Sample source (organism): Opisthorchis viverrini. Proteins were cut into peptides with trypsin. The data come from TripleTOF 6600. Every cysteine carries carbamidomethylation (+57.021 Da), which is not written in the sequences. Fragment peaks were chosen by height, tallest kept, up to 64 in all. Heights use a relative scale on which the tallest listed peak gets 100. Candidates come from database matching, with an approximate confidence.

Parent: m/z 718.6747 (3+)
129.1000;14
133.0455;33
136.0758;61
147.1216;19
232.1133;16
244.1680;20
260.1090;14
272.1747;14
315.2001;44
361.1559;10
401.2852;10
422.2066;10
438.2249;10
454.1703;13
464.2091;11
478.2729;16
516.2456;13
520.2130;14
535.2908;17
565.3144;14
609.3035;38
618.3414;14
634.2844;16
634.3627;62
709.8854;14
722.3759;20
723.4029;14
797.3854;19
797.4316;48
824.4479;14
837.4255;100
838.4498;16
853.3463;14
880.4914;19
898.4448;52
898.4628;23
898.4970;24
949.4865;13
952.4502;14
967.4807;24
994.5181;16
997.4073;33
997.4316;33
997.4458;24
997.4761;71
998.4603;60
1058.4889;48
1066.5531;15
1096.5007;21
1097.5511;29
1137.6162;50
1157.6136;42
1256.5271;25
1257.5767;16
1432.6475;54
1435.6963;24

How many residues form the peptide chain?
Residue count: 18.

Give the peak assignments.
y2 +PK at 244.1680 | y3 +A at 315.2001 | y5 +MY at 609.3035 | y6 +L at 722.3759 | y7 +D at 837.4255 | y8 +C at 997.4458 | y9 +V at 1096.5007 | y10 +C at 1256.5271 | b4 at 478.2729 | b5 +G at 535.2908 | b6 +V at 634.3627 | b7 +Y at 797.4316 | b8 +T at 898.4628 | b9 +C at 1058.4889 | b12 +VCD at 1432.6475 | y1-H2O at 129.1000 | b8-H2O at 880.4914 | internal-CV-CO at 232.1133 | internal-CV at 260.1090 | internal-TCV at 361.1559 | immonium C(cam) at 133.0455 | immonium Y at 136.0758

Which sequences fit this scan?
{"KVYSGVYTCVCDLMYAPK": "99%"}

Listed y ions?
y2, y3, y5, y6, y7, y8, y9 and y10.